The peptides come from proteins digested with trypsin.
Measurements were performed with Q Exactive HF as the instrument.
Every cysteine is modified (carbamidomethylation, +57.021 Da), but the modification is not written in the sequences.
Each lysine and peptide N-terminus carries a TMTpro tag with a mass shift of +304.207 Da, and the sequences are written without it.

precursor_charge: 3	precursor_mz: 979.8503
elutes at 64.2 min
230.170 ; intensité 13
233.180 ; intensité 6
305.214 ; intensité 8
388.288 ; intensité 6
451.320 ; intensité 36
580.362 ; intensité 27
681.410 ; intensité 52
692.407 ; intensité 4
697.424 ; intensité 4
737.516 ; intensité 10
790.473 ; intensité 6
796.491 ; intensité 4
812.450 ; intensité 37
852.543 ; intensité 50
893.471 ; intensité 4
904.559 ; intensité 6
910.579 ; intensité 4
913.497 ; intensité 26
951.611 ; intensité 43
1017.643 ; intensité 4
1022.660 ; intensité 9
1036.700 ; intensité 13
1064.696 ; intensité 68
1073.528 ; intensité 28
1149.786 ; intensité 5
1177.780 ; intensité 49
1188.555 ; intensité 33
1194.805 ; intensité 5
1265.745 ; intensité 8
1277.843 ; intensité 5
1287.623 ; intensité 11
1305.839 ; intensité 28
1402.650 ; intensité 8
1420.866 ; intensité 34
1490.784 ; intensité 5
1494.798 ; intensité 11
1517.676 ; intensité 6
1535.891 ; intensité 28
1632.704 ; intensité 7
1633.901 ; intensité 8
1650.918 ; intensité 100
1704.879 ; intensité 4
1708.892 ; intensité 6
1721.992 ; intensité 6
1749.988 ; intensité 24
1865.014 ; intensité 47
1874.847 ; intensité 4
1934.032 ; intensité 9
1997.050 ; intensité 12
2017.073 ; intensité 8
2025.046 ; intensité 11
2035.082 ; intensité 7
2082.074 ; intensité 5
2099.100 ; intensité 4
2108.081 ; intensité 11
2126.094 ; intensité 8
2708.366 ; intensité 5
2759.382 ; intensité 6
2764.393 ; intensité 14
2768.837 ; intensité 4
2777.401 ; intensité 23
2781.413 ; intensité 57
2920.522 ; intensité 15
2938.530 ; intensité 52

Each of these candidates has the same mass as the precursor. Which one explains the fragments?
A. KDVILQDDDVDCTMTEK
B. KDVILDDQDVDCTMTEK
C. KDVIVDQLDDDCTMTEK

A: KDVILQDDDVDCTMTEK. b and y ions matched in the spectrum: 24 for A, 20 for B and 15 for C.

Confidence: confident, 99%
Interpreted peaks: 305.214 [whole tag]; 451.320 [y(1)]; 580.362 [y(2)]; 681.410 [y(3)]; 737.516 [b(1)]; 812.450 [y(4)]; 852.543 [b(2)]; 913.497 [y(5)]; 951.611 [b(3)]; 1036.700 [a(4)]; 1064.696 [b(4)]; 1073.528 [y(6)]; 1149.786 [a(5)]; 1177.780 [b(5)]; 1188.555 [y(7)]; 1277.843 [a(6)]; 1287.623 [y(8)]; 1305.839 [b(6)]; 1402.650 [y(9)]; 1420.866 [b(7)]; 1517.676 [y(10)]; 1535.891 [b(8)]; 1632.704 [y(11)]; 1633.901 [b(9)-NH3]; 1650.918 [b(9)]; 1721.992 [a(10)]; 1749.988 [b(10)]; 1865.014 [b(11)]; 1997.050 [a(12)]; 2025.046 [b(12)]; 2108.081 [b(13)-H2O]; 2126.094 [b(13)]